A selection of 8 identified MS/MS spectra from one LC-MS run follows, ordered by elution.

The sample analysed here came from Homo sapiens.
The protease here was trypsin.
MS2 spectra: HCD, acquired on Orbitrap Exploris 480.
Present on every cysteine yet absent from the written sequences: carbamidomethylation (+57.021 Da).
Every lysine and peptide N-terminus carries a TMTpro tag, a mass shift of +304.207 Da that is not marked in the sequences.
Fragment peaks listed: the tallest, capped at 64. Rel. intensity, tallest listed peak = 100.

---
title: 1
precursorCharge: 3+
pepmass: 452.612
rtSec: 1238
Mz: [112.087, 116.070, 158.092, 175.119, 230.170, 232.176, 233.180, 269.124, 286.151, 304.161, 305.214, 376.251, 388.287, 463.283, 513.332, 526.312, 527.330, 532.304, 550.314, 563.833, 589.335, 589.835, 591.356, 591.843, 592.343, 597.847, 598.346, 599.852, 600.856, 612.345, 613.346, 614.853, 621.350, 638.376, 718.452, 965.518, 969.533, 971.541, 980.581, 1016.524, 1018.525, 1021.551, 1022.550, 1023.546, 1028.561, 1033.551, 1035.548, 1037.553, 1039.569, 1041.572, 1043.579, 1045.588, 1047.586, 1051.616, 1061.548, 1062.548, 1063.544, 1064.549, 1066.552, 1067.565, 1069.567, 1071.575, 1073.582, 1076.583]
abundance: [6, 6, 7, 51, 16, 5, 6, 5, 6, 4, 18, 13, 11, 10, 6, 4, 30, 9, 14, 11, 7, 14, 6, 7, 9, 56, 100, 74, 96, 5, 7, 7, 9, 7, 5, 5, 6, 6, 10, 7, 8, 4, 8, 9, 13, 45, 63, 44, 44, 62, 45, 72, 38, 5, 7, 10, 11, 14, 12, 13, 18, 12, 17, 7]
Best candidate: ASSAKQR
How sure: 90%
Intensity explained: 15%; Backbone bonds with an ion: 6 of 6; Order not shown by the fragments: none
Annotated peaks: 112.087 -> imm R-NH3; 158.092 -> y1-NH3; 175.119 -> y1; 286.151 -> y2-NH3; 305.214 -> cleaved tag; 376.251 -> b1; 463.283 -> b2; 527.330 -> b5++; 532.304 -> b3-H2O; 550.314 -> b3; 591.356 -> b6++; 621.350 -> b4; 718.452 -> y3-NH3; 980.581 -> y6

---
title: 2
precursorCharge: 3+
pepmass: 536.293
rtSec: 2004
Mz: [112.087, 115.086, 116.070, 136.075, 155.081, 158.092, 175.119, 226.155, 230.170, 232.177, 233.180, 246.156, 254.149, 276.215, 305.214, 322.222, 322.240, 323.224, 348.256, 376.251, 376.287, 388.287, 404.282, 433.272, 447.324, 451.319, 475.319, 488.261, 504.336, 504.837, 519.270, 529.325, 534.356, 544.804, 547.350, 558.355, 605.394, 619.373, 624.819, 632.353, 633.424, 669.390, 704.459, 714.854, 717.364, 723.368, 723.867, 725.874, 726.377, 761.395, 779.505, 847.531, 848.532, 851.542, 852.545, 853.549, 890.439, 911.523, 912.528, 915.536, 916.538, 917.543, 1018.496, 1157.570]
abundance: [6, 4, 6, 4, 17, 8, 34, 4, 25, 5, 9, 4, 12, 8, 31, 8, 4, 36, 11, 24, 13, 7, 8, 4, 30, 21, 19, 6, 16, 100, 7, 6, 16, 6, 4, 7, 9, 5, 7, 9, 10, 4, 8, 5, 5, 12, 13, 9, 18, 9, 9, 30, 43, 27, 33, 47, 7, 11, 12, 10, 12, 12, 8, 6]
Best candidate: QRQEELCLAR
How sure: 90%
Intensity explained: 16%; Backbone bonds with an ion: 9 of 9; Order not shown by the fragments: none
Annotated peaks: 112.087 -> imm R-NH3; 158.092 -> y1-NH3; 175.119 -> y1; 246.156 -> y2; 305.214 -> cleaved tag; 433.272 -> b1; 488.261 -> b5++; 519.270 -> y4; 544.804 -> b6++; 624.819 -> b7++; 632.353 -> y5; 761.395 -> y6; 890.439 -> y7; 1018.496 -> y8; 1157.570 -> y9-NH3

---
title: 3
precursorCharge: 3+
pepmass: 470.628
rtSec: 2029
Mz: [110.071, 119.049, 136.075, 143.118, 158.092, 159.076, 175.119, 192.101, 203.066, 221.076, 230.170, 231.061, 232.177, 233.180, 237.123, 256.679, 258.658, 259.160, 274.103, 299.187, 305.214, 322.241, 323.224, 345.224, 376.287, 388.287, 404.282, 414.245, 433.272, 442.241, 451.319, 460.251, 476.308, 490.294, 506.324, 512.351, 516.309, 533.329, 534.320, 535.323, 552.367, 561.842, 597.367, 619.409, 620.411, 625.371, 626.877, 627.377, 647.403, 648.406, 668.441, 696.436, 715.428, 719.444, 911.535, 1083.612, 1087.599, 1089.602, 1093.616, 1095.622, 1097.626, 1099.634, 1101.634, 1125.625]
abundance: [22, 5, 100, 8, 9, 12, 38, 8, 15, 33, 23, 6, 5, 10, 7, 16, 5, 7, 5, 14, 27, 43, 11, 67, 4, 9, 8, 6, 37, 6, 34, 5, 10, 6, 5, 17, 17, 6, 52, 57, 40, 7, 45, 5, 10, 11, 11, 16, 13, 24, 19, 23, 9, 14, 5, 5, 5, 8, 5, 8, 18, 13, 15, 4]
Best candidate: VKGGDGIR
How sure: 90%
Intensity explained: 17%; Backbone bonds with an ion: 6 of 7; Order not shown by the fragments: none
Annotated peaks: 158.092 -> y1-NH3; 175.119 -> y1; 192.101 -> y6+++; 305.214 -> cleaved tag; 345.224 -> y3; 376.287 -> a1; 404.282 -> b1; 442.241 -> y4-H2O; 460.251 -> y4; 533.329 -> b5++; 561.842 -> b6++

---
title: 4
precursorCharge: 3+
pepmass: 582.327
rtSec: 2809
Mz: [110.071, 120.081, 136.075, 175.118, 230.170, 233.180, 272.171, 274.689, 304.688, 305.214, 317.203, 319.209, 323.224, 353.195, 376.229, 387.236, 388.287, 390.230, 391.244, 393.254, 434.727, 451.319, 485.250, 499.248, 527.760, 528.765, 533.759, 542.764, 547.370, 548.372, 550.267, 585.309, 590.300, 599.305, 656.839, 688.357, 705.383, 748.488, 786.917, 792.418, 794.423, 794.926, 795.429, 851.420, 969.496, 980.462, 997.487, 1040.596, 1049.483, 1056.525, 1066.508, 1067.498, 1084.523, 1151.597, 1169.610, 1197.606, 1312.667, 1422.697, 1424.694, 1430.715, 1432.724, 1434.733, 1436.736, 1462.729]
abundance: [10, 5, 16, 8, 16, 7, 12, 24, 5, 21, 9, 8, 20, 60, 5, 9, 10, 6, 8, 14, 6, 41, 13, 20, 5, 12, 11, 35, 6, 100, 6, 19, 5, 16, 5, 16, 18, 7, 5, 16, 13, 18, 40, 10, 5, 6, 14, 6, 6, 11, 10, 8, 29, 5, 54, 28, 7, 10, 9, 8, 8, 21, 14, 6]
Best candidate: REDYESLPK
How sure: 99%
Intensity explained: 59%; Backbone bonds with an ion: 6 of 8; Order not shown by the fragments: R1-D3
Annotated peaks: 136.075 -> imm Y; 274.689 -> y2++; 305.214 -> cleaved tag; 353.195 -> b3++; 434.727 -> b4++; 451.319 -> y1; 499.248 -> b5++; 533.759 -> b6-H2O++; 542.764 -> b6++; 548.372 -> y2; 590.300 -> b7-H2O++; 599.305 -> b7++; 688.357 -> b3-NH3; 705.383 -> b3; 748.488 -> y4; 851.420 -> b4-NH3; 969.496 -> a5; 980.462 -> b5-NH3; 997.487 -> b5; 1040.596 -> y6; 1056.525 -> a6; 1066.508 -> b6-H2O; 1067.498 -> b6-NH3; 1084.523 -> b6; 1169.610 -> a7; 1197.606 -> b7

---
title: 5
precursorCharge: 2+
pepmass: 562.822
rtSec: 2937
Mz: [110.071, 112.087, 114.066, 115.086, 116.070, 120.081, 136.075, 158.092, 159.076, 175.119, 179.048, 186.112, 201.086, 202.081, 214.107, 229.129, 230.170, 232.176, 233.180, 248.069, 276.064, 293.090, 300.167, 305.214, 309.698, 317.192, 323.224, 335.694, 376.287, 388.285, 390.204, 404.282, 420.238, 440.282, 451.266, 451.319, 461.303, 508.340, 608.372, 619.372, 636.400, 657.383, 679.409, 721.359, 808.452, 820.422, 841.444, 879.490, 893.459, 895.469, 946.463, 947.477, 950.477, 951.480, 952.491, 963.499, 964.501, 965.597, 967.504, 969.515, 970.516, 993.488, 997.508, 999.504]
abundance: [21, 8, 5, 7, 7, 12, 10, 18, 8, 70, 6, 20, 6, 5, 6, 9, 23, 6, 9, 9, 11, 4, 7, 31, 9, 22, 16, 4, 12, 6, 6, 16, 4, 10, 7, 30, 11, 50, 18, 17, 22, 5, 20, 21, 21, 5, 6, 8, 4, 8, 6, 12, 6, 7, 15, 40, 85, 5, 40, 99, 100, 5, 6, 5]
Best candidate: VGFAEAAR
How sure: 99%
Intensity explained: 27%; Backbone bonds with an ion: 7 of 7; Order not shown by the fragments: none
Annotated peaks: 112.087 -> imm R-NH3; 120.081 -> imm F; 158.092 -> y1-NH3; 175.119 -> y1; 229.129 -> y2-NH3; 300.167 -> y3-NH3; 305.214 -> cleaved tag; 317.192 -> y3; 376.287 -> a1; 404.282 -> b1; 461.303 -> b2; 608.372 -> b3; 679.409 -> b4; 721.359 -> y7; 808.452 -> b5; 879.490 -> b6

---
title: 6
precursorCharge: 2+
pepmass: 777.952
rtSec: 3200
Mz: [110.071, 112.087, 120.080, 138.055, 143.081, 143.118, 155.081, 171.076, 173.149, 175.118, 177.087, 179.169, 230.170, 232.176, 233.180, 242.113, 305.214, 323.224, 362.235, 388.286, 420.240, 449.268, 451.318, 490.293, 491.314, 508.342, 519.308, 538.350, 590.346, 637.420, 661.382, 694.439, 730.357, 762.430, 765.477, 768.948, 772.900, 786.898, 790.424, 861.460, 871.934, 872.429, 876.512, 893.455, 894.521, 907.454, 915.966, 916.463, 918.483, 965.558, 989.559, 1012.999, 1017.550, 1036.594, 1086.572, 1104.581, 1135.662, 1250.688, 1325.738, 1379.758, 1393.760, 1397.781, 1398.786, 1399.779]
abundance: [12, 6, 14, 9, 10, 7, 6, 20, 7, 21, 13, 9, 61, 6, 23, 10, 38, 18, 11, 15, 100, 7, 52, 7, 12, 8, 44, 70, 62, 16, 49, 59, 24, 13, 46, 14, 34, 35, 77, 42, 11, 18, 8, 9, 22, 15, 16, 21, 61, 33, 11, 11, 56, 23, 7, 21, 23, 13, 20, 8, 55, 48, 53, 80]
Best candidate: DVAAEAGVSK
How sure: 99%
Intensity explained: 56%; Backbone bonds with an ion: 9 of 9; Order not shown by the fragments: none
Annotated peaks: 143.081 -> AA internal; 305.214 -> cleaved tag; 420.240 -> b1; 451.318 -> y1; 491.314 -> a2; 519.308 -> b2; 538.350 -> y2; 590.346 -> b3; 637.420 -> y3; 661.382 -> b4; 694.439 -> y4; 762.430 -> a5; 765.477 -> y5; 768.948 -> precursor-H2O++; 790.424 -> b5; 861.460 -> b6; 876.512 -> y6-H2O; 894.521 -> y6; 918.483 -> b7; 965.558 -> y7; 989.559 -> a8; 1017.550 -> b8; 1036.594 -> y8; 1086.572 -> b9-H2O; 1104.581 -> b9; 1135.662 -> y9

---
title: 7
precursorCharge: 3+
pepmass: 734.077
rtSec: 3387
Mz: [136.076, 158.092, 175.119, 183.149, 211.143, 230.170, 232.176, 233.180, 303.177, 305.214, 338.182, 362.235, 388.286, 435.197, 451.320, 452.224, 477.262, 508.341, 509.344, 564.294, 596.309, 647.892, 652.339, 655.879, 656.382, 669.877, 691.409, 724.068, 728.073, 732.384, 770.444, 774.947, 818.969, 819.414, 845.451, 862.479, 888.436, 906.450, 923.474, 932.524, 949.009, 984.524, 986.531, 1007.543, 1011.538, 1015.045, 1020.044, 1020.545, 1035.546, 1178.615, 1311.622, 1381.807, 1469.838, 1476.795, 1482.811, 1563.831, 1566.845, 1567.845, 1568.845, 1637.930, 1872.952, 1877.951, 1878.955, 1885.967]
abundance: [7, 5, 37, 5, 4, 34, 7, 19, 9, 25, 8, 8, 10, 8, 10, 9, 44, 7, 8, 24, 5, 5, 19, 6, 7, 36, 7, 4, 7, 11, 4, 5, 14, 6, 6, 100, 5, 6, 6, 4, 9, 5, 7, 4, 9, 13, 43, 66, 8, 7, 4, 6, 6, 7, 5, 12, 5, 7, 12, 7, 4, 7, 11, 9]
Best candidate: GDSPASSKPISINYR
How sure: 99%
Intensity explained: 51%; Backbone bonds with an ion: 12 of 14; Order not shown by the fragments: P9-I10, S11-I12
Annotated peaks: 136.076 -> imm Y; 158.092 -> y1-NH3; 175.119 -> y1; 183.149 -> PI-CO internal; 211.143 -> PI internal; 305.214 -> cleaved tag; 338.182 -> y2; 362.235 -> b1; 435.197 -> y3-NH3; 452.224 -> y3; 477.262 -> b2; 564.294 -> b3; 647.892 -> y8++; 652.339 -> y5; 669.877 -> b8++; 691.409 -> y9++; 728.073 -> precursor-H2O+++; 732.384 -> b5; 770.444 -> y11++; 774.947 -> b10++; 818.969 -> y12++; 819.414 -> b6; 845.451 -> y7-NH3; 862.479 -> y7; 888.436 -> b7-H2O; 906.450 -> b7; 1381.807 -> y9

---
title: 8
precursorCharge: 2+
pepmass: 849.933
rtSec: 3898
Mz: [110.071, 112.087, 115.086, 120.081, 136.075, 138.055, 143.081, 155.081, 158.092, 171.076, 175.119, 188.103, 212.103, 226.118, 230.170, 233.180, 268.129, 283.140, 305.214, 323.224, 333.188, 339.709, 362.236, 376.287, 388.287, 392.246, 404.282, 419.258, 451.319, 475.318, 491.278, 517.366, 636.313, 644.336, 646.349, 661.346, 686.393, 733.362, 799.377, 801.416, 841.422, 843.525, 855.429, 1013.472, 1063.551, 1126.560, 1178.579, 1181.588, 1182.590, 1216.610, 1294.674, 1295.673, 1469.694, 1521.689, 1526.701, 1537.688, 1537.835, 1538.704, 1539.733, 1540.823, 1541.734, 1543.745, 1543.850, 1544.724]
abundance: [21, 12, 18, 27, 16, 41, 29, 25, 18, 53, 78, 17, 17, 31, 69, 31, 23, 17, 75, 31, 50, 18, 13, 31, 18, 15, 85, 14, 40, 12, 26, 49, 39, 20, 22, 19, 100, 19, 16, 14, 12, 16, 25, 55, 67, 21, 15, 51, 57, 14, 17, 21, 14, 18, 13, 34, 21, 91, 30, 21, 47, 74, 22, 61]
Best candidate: SEDYVDIVQGNR
How sure: 99%
Intensity explained: 27%; Backbone bonds with an ion: 8 of 11; Order not shown by the fragments: V8-N11
Annotated peaks: 112.087 -> imm R-NH3; 136.075 -> imm Y; 158.092 -> y1-NH3; 175.119 -> y1; 305.214 -> cleaved tag; 392.246 -> b1; 636.313 -> b3; 686.393 -> y6; 799.377 -> b4; 801.416 -> y7; 841.422 -> precursor-NH3++; 1013.472 -> b6; 1063.551 -> y9; 1126.560 -> b7; 1178.579 -> y10